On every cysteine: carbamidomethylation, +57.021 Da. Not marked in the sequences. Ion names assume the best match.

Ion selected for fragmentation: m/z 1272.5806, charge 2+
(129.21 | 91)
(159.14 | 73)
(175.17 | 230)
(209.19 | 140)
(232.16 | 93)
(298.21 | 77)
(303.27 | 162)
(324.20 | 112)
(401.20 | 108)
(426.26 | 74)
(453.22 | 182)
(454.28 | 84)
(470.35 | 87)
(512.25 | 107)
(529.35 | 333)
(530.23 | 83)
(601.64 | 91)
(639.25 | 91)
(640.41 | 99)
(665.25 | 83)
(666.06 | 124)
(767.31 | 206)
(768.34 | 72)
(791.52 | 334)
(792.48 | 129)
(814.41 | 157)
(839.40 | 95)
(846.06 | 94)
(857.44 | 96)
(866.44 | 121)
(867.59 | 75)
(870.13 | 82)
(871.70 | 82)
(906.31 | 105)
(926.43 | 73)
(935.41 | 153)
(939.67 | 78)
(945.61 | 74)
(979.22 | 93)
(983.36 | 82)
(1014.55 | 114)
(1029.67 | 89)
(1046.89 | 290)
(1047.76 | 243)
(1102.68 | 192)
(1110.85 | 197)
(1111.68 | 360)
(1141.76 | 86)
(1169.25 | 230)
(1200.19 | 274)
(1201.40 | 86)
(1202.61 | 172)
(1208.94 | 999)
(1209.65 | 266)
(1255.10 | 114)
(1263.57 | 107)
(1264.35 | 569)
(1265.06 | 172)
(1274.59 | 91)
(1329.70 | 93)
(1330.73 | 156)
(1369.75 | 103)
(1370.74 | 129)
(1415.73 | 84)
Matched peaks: y2+ = 303.27; y4+ = 529.35; y6+ = 814.41; y8+ = 1014.55; y10+ = 1329.70; b2+ = 209.19; b3+ = 324.20; b4+ = 453.22; b5+ = 639.25; b6+ = 767.31; b7+ = 866.44; y1-H2O+ = 129.21; y4-NH3+ = 512.25; y5-H2O+ = 640.41; y7-NH3+ = 926.43; b8-H2O+ = 935.41; precursor-H2O++ = 1263.57; Imm-W = 159.14; y4+ isotope = 530.23; b6+ isotope = 768.34; b7+ isotope = 867.59
Interpretation: AHDEWQVSFDEWAEREPERK
Posterior probability: 0.99
Other possibilities: none
Molecular formula: C112H158N32O37
Monoisotopic mass: 2543.1466 Da
Precursor error: +0.0 ppm
Share of listed intensity explained: 27%
Observed mass: 2543.147 Da
Stretches of unproven order: A1-H2, S8-D10, E11-W12, A13-E14, R15-E16, P17-E18, R19-K20

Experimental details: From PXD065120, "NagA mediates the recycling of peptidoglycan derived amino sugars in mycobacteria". The sample originates from Mycolicibacterium smegmatis. Sample conditions: material: whole cells; medium: Middlebrook 7H9; time: mid-exponential phase (OD600 0.8); genotype: wild type. Enzymatic digestion was performed using trypsin. Instrument for these spectra: Orbitrap Fusion. Fragment tolerance: 0.5 m/z.